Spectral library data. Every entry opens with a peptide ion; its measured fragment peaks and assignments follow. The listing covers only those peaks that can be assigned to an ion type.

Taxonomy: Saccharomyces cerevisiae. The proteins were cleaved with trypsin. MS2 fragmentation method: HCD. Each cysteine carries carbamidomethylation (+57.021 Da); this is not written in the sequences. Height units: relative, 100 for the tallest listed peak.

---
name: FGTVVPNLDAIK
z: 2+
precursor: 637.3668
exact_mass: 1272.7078
peaks:
  120.08: 51  # F immonium
  129.10: 16  # y1-H2O
  130.09: 10  # y1-NH3
  147.11: 18  # y1
  205.10: 11  # b2
  288.14: 21  # b3-H2O
  306.15: 21  # b3
  387.21: 19  # b4-H2O
  405.22: 10  # b4
  440.22: 9  # int(PNLD)
  486.28: 9  # b5-H2O
  511.26: 9  # int(PNLDA)
  624.34: 10  # int(PNLDAI)
  770.45: 100  # y7
  869.52: 39  # y8
  968.59: 9  # y9
  1126.65: 7  # y11
Confidence: 99%

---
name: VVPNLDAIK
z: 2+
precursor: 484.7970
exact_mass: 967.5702
peaks:
  84.08: 19  # K-NH3 immonium
  86.10: 100  # L/I immonium
  87.06: 5  # N immonium
  129.10: 28  # y1-H2O
  130.09: 23  # y1-NH3
  147.11: 28  # y1
  171.15: 58  # a2
  199.15: 14  # b2
  212.10: 12  # int(PN)
  228.14: 5  # int(NL)
  325.19: 5  # int(PNL)
  331.24: 5  # y3
  377.21: 8  # y7-NH3^2
  385.73: 51  # y7^2
  440.22: 7  # int(PNLD)
  446.26: 4  # y4
  511.26: 15  # int(PNLDA)
  559.35: 6  # y5
  624.34: 8  # int(PNLDAI)
  673.39: 15  # y6
  770.45: 45  # y7
Confidence: 99%

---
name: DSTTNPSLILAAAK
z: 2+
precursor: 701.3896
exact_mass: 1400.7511
peaks:
  129.10: 12  # y1-H2O
  147.11: 9  # y1
  175.07: 5  # a2
  185.06: 6  # b2-H2O
  201.13: 11  # y2-NH3
  203.07: 9  # b2
  218.15: 8  # y2
  286.11: 25  # b3-H2O
  289.19: 7  # y3
  299.14: 5  # int(NPS)
  314.21: 5  # int(SLI)
  360.23: 12  # y4
  387.16: 23  # b4-H2O
  411.27: 6  # int(PSLI)
  427.30: 5  # int(SLIL)
  442.29: 17  # y9^2
  473.31: 14  # y5
  501.20: 6  # b5-H2O
  586.40: 10  # y6
  595.39: 5  # int(PSLILA)
  699.48: 6  # y7
  786.52: 9  # y8
  883.57: 100  # y9
  997.61: 23  # y10
  1098.66: 11  # y11
Confidence: 99%